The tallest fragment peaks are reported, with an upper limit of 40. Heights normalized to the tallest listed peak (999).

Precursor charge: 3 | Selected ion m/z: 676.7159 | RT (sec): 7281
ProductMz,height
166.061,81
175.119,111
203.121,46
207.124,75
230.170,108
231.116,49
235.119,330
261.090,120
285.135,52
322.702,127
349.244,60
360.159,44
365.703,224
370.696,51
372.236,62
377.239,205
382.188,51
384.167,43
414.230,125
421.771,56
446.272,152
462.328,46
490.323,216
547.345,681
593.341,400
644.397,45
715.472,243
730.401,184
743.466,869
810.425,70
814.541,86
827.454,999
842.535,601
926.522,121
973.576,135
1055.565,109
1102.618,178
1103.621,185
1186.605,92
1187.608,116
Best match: [TMT6plex]-FIGPVVMEVPHFASLR 0.99
Mods: a TMT 6/10/11-plex tag on the N-terminus; Molecular formula: C93[13C]4H151N22[15N]O22S; Mass error: +1.4 ppm; Share of listed intensity explained: 94%; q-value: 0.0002; Source protein: Ankyrin 2, isoform U (Ank2, M9MRX4); Species: Drosophila melanogaster; Order not fixed by the main ion series: A13-L15
Fragment matches:
* 175.12 = y1
* 203.12 = internal VM-28
* 207.12 = internal PH-28
* 230.17 = cleaved tag
* 231.12 = internal VM
* 235.12 = internal PH
* 261.09 = internal ME
* 285.14 = internal HF
* 349.24 = a1
* 360.16 = internal VME
* 365.70 = y6^2+
* 377.24 = b1
* 382.19 = internal PHF
* 414.23 = y7^2+
* 446.27 = y4
* 462.33 = a2
* 490.32 = b2
* 547.35 = b3
* 593.34 = y5
* 644.40 = b4
* 715.47 = a5
* 730.40 = y6
* 743.47 = b5
* 810.43 = y7-17
* 814.54 = a6
* 827.45 = y7
* 842.54 = b6
* 926.52 = y8
* 973.58 = b7
* 1055.57 = y9
* 1102.62 = b8
* 1103.62 = b8 isotope
* 1186.61 = y10
* 1187.61 = y10 isotope

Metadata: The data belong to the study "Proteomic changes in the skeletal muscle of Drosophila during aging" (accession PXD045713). Sample organism: Drosophila melanogaster. Sample conditions: run type: fraction series; strain: w1118; material: thorax (skeletal muscle), male; mixed conditions: age 1 week and 8 weeks; fraction: 15. The digest was prepared with trypsin. Data were collected with HCD fragmentation on Orbitrap Fusion.